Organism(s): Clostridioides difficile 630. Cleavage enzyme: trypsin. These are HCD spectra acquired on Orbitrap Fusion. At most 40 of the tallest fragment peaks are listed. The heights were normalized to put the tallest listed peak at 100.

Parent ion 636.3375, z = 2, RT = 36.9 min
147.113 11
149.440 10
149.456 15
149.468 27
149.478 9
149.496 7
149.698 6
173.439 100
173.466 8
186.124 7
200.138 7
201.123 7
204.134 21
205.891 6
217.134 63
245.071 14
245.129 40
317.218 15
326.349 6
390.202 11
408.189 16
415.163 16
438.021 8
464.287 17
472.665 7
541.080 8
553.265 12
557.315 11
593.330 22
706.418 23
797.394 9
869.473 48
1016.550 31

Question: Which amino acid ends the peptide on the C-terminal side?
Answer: Lysine (K).

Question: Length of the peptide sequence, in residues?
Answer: Its length is 11 residues.

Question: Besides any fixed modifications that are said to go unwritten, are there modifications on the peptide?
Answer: No, none.

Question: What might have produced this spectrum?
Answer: SAPFYLEFLGK
Confidence: confident, 99%

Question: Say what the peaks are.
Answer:
147.113  y1
186.124  y2-H2O
204.134  y2
317.218  y3
390.202  int(LEF)
408.189  int(PFY)
464.287  y4
553.265  int(FYLE)
593.330  y5
706.418  y6
869.473  y7
1016.550  y8

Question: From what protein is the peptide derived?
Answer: Hydrolase, HAD superfamily, subfamily IIB (CD630_23590, Q185N0), residues 183 to 193.

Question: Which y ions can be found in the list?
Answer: y1, y2, y3, y4, y5, y6, y7 and y8.

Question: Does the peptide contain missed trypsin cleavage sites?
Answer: Zero.

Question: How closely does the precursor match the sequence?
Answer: The deviation from the calculated m/z of 636.3372 is +0.5 ppm.